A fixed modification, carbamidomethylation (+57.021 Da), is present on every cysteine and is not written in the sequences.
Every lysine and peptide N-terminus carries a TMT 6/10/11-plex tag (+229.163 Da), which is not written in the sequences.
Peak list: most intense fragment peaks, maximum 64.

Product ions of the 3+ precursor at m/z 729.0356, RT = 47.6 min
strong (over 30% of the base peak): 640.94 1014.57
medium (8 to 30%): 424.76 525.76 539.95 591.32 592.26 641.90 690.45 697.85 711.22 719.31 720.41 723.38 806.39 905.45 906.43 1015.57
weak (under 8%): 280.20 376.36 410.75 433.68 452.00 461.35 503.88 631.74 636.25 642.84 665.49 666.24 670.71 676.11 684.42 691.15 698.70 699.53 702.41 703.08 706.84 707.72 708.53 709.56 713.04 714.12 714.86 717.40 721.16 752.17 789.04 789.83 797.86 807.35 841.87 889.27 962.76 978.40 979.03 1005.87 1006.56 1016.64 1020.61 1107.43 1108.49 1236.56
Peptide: KTCTESDVSQSQNSR
Estimated probability: 0.99
Elemental formula: C81[13C]8H151N25[15N]2O34S
Mass error: +0.1 ppm
Protein's organism: Homo sapiens
Ion assignments:
* 591.32 = y5+
* 719.31 = y6+
* 806.39 = y7+
* 905.45 = y8+
* 1020.61 = y9+
* 1107.43 = y10+
* 1236.56 = y11+
* 424.76 = b3++
* 539.95 = b5++
* 640.94 = b7++
* 690.45 = b8++
* 723.38 = precursor-H2O+++
* 807.35 = y7+ M+1
* 906.43 = y8+ M+1
* 1108.49 = y10+ M+1

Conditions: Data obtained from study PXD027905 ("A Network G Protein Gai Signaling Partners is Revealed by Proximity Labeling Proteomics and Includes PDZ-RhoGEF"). Species sampled: Homo sapiens. The proteins underwent trypsin digestion. Fragmentation was carried out by CID, with Orbitrap Fusion as the instrument. Fragment m/z values are accurate only to about 0.5.